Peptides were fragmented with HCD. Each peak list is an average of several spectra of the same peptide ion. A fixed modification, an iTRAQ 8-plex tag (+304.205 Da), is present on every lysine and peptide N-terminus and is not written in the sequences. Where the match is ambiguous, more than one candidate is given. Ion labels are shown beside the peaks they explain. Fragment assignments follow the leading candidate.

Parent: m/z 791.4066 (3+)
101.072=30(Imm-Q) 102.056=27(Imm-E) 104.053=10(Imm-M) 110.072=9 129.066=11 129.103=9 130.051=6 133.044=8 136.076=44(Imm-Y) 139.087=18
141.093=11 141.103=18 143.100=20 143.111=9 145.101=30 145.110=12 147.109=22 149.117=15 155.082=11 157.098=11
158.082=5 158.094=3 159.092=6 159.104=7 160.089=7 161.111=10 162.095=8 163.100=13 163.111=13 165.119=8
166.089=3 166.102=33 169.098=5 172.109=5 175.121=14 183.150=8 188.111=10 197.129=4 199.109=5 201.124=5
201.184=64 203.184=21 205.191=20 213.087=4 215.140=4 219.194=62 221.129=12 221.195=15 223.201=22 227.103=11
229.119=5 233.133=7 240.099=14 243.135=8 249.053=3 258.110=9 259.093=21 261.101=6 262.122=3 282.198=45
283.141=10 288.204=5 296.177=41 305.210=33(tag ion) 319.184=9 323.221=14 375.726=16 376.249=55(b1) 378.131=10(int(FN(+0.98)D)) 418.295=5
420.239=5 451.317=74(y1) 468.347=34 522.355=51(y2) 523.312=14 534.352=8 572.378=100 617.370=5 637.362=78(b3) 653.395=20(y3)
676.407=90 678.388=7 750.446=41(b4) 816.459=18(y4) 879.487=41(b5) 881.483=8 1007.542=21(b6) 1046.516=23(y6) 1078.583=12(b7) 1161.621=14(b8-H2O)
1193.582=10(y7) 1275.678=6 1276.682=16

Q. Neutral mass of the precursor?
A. Evaluating 3 × (m/z − 1.00728) gives 2371.198 Da.

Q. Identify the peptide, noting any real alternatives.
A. AFNIEQATFN(+0.98)DYMAK
Estimated confidence: 0.99

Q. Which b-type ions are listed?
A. b1, b3, b4, b5, b6 and b7.

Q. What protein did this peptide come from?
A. Uronate isomerase (uxaC, P0A8G3), residues 189 to 203.

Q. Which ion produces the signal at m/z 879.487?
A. m/z 879.487 is identified as b5, representing the first 5 residues (AFNIE), charge 1+.